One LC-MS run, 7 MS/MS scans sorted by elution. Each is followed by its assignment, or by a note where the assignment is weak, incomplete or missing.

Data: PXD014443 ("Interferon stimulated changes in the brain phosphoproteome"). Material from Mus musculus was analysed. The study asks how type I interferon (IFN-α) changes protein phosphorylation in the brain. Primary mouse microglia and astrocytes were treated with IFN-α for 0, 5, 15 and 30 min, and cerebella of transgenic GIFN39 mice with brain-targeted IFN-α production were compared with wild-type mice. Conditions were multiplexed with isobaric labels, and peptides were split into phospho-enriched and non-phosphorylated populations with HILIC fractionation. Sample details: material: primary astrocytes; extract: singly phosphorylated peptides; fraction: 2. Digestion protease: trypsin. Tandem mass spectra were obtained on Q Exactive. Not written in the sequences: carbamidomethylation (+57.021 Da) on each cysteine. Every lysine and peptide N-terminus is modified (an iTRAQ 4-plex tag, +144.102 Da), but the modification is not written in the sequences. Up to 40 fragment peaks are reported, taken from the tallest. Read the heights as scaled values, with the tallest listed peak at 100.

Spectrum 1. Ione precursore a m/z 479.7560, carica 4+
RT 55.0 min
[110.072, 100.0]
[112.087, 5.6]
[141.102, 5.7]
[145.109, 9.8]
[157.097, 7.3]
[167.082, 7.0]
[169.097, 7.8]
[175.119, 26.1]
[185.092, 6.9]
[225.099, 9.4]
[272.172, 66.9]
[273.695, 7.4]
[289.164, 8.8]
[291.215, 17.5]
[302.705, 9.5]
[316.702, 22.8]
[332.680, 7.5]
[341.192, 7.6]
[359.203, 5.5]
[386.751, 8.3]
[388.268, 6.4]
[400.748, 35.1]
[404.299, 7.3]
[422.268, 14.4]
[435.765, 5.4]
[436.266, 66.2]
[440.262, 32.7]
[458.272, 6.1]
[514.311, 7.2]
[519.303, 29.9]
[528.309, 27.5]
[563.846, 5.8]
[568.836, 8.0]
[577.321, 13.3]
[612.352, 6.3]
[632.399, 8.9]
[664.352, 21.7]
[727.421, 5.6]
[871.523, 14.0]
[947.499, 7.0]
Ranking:
  TNKPAAPSVSHVS[Phospho]PR (95%)
Mods: phosphorylation on S13
Elemental formula: C74[13C]6H135N24[15N]2O26P
Calculated mass: 1914.9920 Da
Bonds covered: 6 of 14
Explained peaks: 110.072: imm H | 272.172: y2 | 436.266: b6 2+ | 400.748: b5 2+ | 440.262: y4-H3PO4 | 519.303: b8-H2O 2+ | 528.309: b8 2+ | 175.119: y1 | 316.702: b3 2+ | 664.352: y6-H3PO4 | 871.523: b6 | 577.321: y5-H3PO4 | 145.109: tag ion | 225.099: internal SH | 632.399: b3 | 289.164: y5-H3PO4 2+ | 568.836: b9-H2O 2+ | 169.097: internal PA | 341.192: y3-H3PO4 | 332.680: y6-H3PO4 2+ | 157.097: internal PS-CO | 947.499: y9-H3PO4 | 167.082: internal PS-H2O | 185.092: internal PS | 612.352: b10-H2O 2+ | 141.102: internal PA-CO | 112.087: imm R-NH3

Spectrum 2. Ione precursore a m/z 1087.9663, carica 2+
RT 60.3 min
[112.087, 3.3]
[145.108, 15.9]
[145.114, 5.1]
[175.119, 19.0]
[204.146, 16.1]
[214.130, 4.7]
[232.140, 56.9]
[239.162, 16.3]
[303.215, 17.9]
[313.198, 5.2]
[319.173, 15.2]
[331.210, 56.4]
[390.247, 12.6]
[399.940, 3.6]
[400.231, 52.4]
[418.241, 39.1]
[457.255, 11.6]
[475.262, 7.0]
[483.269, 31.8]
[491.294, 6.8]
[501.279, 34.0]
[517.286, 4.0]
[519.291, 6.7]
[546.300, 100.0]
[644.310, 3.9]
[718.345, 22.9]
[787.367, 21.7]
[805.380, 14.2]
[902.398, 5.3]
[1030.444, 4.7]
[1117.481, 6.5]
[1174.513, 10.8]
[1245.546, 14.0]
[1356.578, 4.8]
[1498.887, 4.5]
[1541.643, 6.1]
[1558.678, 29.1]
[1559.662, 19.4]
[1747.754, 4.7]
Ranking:
  SVSTPSEAGSQDS[Phospho]GDGAVGSR (85%)
  SVSTPSEAGS[Phospho]QDSGDGAVGSR (15%)
Localization is not certain.
Mods: phosphorylation on S13
Elemental formula: C79[13C]3H136N26[15N]O40P
Calculated mass: 2173.9246 Da
Bonds covered: 8 of 20
Explained peaks (best match): 546.300: y6 | 232.140: b1 | 331.210: b2 | 400.231: b3-H2O | 418.241: b3 | 501.279: b4-H2O | 1558.678: y17-H3PO4 | 718.345: y8 | 787.367: y9-H3PO4 | 175.119: y1 | 303.215: a2 | 204.146: a1 | 145.108: tag ion | 319.173: y3 | 1245.546: y14-H3PO4 | 390.247: a3 | 1174.513: y13-H3PO4 | 491.294: a4 | 519.291: b4 | 1117.481: y12-H3PO4 | 902.398: y10-H3PO4 | 313.198: b2-H2O | 112.087: imm R-NH3

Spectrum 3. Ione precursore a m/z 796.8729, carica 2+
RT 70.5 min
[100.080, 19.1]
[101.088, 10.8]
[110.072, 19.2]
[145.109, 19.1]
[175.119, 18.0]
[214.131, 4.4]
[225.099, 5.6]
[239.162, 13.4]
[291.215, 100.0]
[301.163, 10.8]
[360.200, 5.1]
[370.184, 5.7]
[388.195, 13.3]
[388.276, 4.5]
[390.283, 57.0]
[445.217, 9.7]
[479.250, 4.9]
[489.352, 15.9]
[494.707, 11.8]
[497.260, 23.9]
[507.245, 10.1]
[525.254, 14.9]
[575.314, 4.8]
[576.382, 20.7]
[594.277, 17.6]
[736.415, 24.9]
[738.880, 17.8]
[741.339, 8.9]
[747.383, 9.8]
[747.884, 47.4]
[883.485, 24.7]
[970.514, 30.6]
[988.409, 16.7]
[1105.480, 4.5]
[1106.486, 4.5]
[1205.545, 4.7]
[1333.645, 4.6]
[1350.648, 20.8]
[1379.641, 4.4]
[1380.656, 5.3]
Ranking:
  S[Phospho]SSHSFCSVVK (50%)
  SS[Phospho]SHSFCSVVK (30%)
  SSS[Phospho]HSFCSVVK (15%)
Localization is not certain.
Explained peaks (best match): 291.215: y1 | 390.283: y2 | 747.884: precursor-H3PO4 2+ | 970.514: y7 | 736.415: y5 | 883.485: y6 | 576.382: y4 | 110.072: imm H | 145.109: tag ion | 489.352: y3 | 525.254: b4-H3PO4 | 388.195: b3-H3PO4 | 301.163: b2-H3PO4 | 225.099: internal SH | 360.200: y5-NH3 2+ | 1105.480: b9-H3PO4 | 1106.486: b9-H3PO4 13C

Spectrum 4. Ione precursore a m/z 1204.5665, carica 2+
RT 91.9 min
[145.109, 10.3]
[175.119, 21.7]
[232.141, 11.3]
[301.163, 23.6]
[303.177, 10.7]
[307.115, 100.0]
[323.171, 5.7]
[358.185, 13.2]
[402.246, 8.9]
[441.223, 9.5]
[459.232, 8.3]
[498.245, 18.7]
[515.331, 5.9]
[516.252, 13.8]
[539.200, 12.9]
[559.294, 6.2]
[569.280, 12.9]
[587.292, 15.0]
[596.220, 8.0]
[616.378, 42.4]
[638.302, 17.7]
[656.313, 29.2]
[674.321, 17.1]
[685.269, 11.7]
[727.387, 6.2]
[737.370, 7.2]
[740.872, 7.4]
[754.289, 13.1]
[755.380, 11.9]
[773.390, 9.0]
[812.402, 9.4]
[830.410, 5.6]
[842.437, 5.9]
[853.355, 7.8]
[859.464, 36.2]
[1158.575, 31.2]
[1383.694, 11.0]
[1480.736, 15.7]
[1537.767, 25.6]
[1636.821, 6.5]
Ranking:
  SS[Phospho]GTGASVGPPQPSDQDTLVQR (98%)
Mods: phosphorylation on S2
Elemental formula: C93[13C]3H159N29[15N]O40P
Calculated mass: 2407.1138 Da
Bonds covered: 13 of 21
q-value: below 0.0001
Explained peaks: 616.378: y5 | 859.464: y7 | 1158.575: y10 | 1537.767: y14 | 301.163: b2-H3PO4 | 175.119: y1 | 674.321: b7-H3PO4 | 1480.736: y13 | 587.292: b6-H3PO4 | 516.252: b5-H3PO4 | 358.185: b3-H3PO4 | 754.289: b7-H2O | 539.200: b4-H2O | 685.269: b6 | 232.141: b1 | 1383.694: y12 | 303.177: y2 | 145.109: tag ion | 773.390: b8-H3PO4 | 402.246: y3 | 459.232: b4-H3PO4 | 596.220: b5-H2O | 853.355: b8-H2O | 740.872: y13 2+ | 1636.821: y15 | 842.437: y7-NH3 | 515.331: y4 | 323.171: internal PPQ | 830.410: b9-H3PO4

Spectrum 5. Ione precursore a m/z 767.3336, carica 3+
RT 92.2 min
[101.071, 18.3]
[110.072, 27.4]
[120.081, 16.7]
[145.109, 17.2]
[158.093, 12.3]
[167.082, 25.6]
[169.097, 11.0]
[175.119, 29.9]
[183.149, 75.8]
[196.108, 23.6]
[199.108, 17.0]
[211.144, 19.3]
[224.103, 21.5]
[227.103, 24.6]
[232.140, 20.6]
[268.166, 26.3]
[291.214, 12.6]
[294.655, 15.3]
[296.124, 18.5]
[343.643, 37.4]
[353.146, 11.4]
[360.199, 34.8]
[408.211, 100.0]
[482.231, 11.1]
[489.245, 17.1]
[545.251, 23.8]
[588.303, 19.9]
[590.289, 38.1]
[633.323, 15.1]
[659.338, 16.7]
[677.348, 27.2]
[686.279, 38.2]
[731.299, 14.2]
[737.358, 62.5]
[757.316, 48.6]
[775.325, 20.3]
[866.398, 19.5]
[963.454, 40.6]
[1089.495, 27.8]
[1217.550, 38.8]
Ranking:
  HGS[Phospho]PTAPIGAGS[Phospho]PEFTEQGR (99%)
Mods: phosphorylation on S3 and phosphorylation on S12
Elemental formula: C89[13C]3H144N27[15N]O37P2
Calculated mass: 2298.9793 Da
Bonds covered: 9 of 19
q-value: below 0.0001
Explained peaks: 408.211: b3-H3PO4 | 183.149: internal PI-CO | 737.358: y6 | 757.316: b6-H2O | 963.454: y8 | 1217.550: y12-H3PO4 | 686.279: b5-H2O | 590.289: y5 | 343.643: b5-H2O 2+ | 360.199: y3 | 175.119: y1 | 1089.495: y10-H3PO4 | 110.072: imm H | 677.348: b6-H3PO4 | 268.166: internal PIG | 227.103: internal PE | 545.251: y10-H3PO4 2+ | 232.140: y2 | 775.325: b6 | 866.398: y7 | 211.144: internal PI | 101.071: imm Q | 145.109: tag ion | 489.245: y4 | 199.108: internal PT | 120.081: imm F | 158.093: y1-NH3 | 482.231: y8 2+ | 169.097: internal AP

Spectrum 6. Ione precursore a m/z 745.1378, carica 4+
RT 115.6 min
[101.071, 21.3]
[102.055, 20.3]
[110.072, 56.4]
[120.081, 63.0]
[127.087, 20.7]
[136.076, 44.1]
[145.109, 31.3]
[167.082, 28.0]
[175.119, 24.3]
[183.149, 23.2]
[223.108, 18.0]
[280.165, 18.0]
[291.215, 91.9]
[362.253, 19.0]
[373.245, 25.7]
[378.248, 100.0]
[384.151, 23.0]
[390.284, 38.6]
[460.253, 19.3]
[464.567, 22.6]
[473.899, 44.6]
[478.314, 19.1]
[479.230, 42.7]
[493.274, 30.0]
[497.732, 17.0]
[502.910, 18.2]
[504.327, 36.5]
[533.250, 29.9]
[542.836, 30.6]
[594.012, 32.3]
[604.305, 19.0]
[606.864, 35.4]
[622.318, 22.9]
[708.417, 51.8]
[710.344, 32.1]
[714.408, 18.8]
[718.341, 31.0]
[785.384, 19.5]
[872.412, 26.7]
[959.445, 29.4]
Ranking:
  SLKQPLEQSQTIS[Phospho]PLSSYEDSK (85%)
  SLKQPLEQSQT[Phospho]ISPLSSYEDSK (10%)
Localization is not certain.
Mods: phosphorylation on S13
Elemental formula: C118[13C]9H210N30[15N]3O46P
Calculated mass: 2976.5058 Da
Bonds covered: 12 of 21
Explained peaks (best match): 378.248: y2 | 291.215: y1 | 136.076: imm Y | 606.864: b8 2+ | 145.109: tag ion | 542.836: b7 2+ | 493.274: y3 | 959.445: y7 | 872.412: y6 | 373.245: b4 2+ | 622.318: y4 | 101.071: imm Q | 102.055: imm E | 785.384: y5 | 478.314: b6 2+ | 604.305: y4-H2O | 714.408: b10 2+

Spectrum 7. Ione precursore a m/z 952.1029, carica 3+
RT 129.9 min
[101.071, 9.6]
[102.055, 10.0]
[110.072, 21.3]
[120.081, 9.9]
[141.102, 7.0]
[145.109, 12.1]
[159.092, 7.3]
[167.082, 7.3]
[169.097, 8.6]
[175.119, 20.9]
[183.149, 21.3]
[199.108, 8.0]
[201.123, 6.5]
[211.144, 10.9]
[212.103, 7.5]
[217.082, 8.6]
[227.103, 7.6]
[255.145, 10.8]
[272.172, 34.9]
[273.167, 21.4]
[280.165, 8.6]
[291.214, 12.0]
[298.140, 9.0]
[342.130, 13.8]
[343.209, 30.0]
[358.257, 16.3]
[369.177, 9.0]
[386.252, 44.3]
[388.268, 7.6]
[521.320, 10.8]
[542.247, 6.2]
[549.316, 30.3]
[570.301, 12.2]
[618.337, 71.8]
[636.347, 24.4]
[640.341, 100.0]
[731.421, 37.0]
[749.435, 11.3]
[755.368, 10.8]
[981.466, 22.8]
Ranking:
  GAIYSIPIS[Phospho]EDGGGGSSTPEDPAEAPR (35%)
  GAIYSIPISEDGGGGSST[Phospho]PEDPAEAPR (35%)
  GAIYSIPISEDGGGGSS[Phospho]TPEDPAEAPR (10%)
  GAIYSIPISEDGGGGS[Phospho]STPEDPAEAPR (10%)
Localization is not certain.
Explained peaks (best match): 640.341: y6 | 618.337: b5-H2O | 386.252: b3 | 731.421: b6-H2O | 272.172: y2 | 549.316: b4 | 343.209: y3 | 636.347: b5 | 981.466: y9 | 273.167: b2 | 183.149: internal IP-CO | 175.119: y1 | 358.257: a3 | 342.130: internal PED | 145.109: tag ion | 749.435: b6 | 211.144: internal IP | 521.320: a4 | 255.145: y2-NH3 | 755.368: y7 | 102.055: imm E | 298.140: internal PAE | 369.177: internal PAEA | 169.097: internal PA | 199.108: internal TP | 227.103: internal PE | 141.102: internal PA-CO | 201.123: internal SI